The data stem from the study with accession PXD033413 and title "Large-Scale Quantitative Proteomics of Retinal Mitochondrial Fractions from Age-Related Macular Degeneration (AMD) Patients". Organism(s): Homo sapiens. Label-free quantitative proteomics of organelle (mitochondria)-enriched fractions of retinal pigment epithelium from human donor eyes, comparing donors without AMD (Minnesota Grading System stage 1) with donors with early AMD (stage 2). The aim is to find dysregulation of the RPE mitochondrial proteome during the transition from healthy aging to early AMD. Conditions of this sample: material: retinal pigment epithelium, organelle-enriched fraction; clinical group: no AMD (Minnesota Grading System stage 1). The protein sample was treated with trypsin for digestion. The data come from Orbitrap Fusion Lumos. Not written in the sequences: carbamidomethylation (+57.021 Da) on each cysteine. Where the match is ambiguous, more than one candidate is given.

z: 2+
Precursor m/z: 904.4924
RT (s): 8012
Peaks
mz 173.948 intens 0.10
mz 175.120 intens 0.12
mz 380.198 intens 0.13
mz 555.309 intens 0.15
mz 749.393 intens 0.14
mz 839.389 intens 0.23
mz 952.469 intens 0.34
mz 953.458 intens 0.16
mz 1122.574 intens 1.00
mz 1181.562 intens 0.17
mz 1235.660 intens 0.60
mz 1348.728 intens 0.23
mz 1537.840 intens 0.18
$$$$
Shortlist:
  TGLSTLLGILYEDKER - 0.90
Explained intensity: 75%
Bond coverage: 6 of 15
Taxon: Homo sapiens
Neutral mass: 1806.970 Da
Annotated peaks: [(175.120, "y1"), (555.309, "b6-H2O"), (839.389, "y6"), (952.469, "y7"), (1122.574, "y9"), (1235.660, "y10"), (1348.728, "y11")]